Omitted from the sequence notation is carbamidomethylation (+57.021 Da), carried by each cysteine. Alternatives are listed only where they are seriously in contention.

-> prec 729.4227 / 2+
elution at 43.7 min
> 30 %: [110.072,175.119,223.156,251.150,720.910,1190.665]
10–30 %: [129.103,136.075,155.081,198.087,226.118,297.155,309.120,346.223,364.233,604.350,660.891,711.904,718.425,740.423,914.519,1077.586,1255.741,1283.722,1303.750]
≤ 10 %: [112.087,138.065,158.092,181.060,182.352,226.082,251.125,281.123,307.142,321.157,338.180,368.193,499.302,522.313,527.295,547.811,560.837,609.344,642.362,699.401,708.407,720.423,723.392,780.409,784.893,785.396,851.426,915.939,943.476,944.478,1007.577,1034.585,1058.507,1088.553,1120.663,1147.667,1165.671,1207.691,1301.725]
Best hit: HLLYGRPAVLYR
ID confidence: secure
Modifications: none
Share of listed intensity explained: 71%
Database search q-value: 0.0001
Protein's organism: Homo sapiens
Residues the ladder does not order: G5-R6, P7-V9
Annotated peaks: 110.072: Imm-H | 112.087: Imm-R-17 | 136.075: Imm-Y | 158.092: y1-17 | 175.119: y1 | 223.156: a2 | 251.150: b2 | 321.157: y2-17 | 338.180: y2 | 346.223: b3-18 | 364.233: b3 | 499.302: a4 | 527.295: b4 | 547.811: y9^2 | 560.837: b10^2 | 604.350: y10^2 | 642.362: b11^2 | 660.891: y11^2 | 718.425: y6 | 720.423: p-18^2 | 720.910: p-17^2 | 723.392: b6-17 | 740.423: b6 | 914.519: y8-17 | 1007.577: b9 | 1077.586: y9-17 | 1120.663: b10 | 1190.665: y10-17 | 1207.691: y10 | 1283.722: b11 | 1303.750: y11-17

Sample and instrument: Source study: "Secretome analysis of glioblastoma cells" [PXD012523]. The specimen is from Homo sapiens. Conditions of this sample: strain: LN308 glioblastoma cell line; material: conditioned medium (secretome); medium: serum-free DMEM; extract: ethanol-precipitated proteins, tryptic digest. Cleavage enzyme: trypsin. Instrument: Q Exactive (fragmentation by HCD).